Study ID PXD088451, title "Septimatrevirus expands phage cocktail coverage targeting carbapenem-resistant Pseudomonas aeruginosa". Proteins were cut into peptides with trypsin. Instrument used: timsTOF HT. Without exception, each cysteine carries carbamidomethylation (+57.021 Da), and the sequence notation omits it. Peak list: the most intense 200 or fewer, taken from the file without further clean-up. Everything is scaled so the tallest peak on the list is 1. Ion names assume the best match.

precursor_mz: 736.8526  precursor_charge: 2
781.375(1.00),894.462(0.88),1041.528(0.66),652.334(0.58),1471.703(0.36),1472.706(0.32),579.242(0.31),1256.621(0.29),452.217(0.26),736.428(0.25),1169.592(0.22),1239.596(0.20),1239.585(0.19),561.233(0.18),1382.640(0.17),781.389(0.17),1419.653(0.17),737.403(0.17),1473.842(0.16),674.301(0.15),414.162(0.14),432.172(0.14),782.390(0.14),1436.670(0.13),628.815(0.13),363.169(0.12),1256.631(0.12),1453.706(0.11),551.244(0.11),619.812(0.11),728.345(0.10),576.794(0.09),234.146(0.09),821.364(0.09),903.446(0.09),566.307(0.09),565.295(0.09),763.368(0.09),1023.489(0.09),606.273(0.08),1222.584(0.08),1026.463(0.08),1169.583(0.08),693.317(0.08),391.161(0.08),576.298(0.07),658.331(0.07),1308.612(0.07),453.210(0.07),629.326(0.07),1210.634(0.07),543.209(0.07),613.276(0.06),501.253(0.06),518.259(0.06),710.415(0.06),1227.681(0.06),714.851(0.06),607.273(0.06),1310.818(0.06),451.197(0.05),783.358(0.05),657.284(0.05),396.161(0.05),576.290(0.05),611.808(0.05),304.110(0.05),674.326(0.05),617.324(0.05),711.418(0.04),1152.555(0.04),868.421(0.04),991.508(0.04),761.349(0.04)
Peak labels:
* 234.146 = y2 +SK
* 452.217 = y4 +SM
* 565.295 = y5 +L
* 652.334 = y6 +S
* 781.375 = y7 +E
* 894.462 = y8 +L
* 1041.528 = y9 +F
* 1169.583 = y10 +Q
* 1256.621 = y11 +S
* 628.815 = y11^2+
* 304.110 = b3 +DTS
* 432.172 = b4 +Q
* 579.242 = b5 +F
* 821.364 = b7 +LE
* 763.368 = y7-H2O
* 1152.555 = y10-NH3
* 576.290 = y10-H2O^2+
* 1239.596 = y11-NH3
* 619.812 = y11-H2O^2+
* 414.162 = b4-H2O
* 561.233 = b5-H2O
* 551.244 = a5
* 728.345 = precursor-NH3^2+
* 363.169 = internal-SQF
* 518.259 = internal-QFLE
Putative peptide: DTSQFLESLSMSK
Est. probability: 0.99
Other candidates: -
Mods: none
Formula: C62H101N15O24S
Calculated mass: 1471.6865 Da
Matched intensity: 54%
From protein: Baseplate (A0A6M4B767)
Measured neutral mass: 1471.691 Da